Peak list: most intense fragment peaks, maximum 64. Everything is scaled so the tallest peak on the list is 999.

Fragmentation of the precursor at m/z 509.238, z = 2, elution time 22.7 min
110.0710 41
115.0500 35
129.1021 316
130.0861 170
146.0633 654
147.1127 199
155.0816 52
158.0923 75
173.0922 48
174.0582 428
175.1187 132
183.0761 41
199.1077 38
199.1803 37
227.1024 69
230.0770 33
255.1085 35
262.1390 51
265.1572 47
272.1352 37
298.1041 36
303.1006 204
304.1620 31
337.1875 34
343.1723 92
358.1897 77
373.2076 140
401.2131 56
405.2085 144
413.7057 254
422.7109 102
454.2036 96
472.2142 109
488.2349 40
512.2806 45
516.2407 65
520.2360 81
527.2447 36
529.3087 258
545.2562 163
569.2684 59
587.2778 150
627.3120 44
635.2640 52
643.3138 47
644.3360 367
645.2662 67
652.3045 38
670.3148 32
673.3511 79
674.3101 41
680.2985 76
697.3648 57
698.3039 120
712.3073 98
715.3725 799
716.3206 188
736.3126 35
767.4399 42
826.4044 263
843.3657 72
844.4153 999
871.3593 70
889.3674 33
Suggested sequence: (ac)-MEADRPEK
Match confidence: 99%
Formula: C41H68N12O16S | Calculated mass: 1016.4597 Da | Backbone bonds with an ion: 6 of 7 | Protein match: RNA-binding motif protein, X-linked-like-3 (RBMXL3, Q8N7X1) | Position in protein: 2-9 | Taxon: Homo sapiens | Residues the ladder does not order: P6-E7
Fragment ions: 129.1021 = y1-H2O, 130.0861 = y1-NH3, 146.0633 = a1, 147.1127 = y1, 174.0582 = b1, 199.1077 = int. PE-CO, 227.1024 = int. PE, 265.1572 = y4^2, 272.1352 = int. DR, 303.1006 = b2, 343.1723 = int. ADR, 358.1897 = y6^2, 373.2076 = y3, 413.7057 = y7-H2O^2, 422.7109 = y7^2, 472.2142 = int. EADR, 512.2806 = y4-NH3, 529.3087 = y4, 627.3120 = y5-NH3, 644.3360 = y5, 645.2662 = b5, 697.3648 = y6-H2O, 715.3725 = y6, 826.4044 = y7-H2O, 843.3657 = a7, 844.4153 = y7, 871.3593 = b7

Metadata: Source species: Homo sapiens. Conditions of this sample: clinical group: histologically normal; time: adult; material: testis; extract: basic reversed-phase peptide fractionation; method: basic reversed-phase fractionation, LTQ Orbitrap Elite; fraction: 09. Proteolytic enzyme: trypsin. MS2 fragmentation method: HCD.